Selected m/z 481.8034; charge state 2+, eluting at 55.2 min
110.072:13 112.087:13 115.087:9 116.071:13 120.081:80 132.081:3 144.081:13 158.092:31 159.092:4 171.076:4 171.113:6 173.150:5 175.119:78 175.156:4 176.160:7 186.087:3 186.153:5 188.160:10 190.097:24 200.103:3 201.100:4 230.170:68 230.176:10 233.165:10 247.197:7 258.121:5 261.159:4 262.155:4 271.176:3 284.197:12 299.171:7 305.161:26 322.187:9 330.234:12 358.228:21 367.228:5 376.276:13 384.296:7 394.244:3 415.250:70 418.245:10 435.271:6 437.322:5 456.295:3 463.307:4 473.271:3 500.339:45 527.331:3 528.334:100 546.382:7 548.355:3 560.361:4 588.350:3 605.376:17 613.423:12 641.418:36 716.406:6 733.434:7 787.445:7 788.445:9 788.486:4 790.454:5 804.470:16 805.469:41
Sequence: (+229.16)-GALGLFR [40%]; (+229.16)-GLAGLFR [15%]; something else [45%]
Assigned peaks, taking the likeliest candidate:
* 112.087 = immonium R-NH3
* 120.081 = immonium F
* 158.092 = y1-NH3
* 171.113 = internal-LG
* 175.119 = y1
* 230.170 = intact tag
* 233.165 = internal-LF-CO
* 261.159 = internal-LF
* 284.197 = internal-LGL
* 305.161 = y2-NH3
* 322.187 = y2
* 330.234 = a2
* 358.228 = b2
* 418.245 = y3-NH3
* 435.271 = y3
* 500.339 = a4
* 528.334 = b4
* 588.350 = y5-NH3
* 605.376 = y5
* 613.423 = a5
* 641.418 = b5
* 788.486 = b6

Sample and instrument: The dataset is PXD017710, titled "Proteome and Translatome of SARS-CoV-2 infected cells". The analysed material came from Homo sapiens. Experimental condition: run type: fraction series; material: cells; fraction: 7. Proteins were digested with trypsin. Fragmentation: HCD; instrument: Q Exactive HF.